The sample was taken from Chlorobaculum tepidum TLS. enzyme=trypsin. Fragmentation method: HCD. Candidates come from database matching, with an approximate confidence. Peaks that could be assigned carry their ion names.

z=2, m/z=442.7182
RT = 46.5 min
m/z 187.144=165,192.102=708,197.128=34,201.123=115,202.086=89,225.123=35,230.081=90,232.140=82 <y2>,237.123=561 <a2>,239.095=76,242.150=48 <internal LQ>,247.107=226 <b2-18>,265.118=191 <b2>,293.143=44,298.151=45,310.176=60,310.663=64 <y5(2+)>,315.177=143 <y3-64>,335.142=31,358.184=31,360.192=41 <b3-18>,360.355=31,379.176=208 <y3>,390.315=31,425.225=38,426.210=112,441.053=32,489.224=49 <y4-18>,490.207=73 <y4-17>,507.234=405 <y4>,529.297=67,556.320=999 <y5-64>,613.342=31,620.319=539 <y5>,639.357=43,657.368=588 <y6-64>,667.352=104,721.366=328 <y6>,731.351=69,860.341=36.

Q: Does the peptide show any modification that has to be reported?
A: Yes, oxidation on M5.

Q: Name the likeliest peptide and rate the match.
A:
1) YTLQM[+15.9949]GR, very strong, 99%

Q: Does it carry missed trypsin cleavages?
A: None present.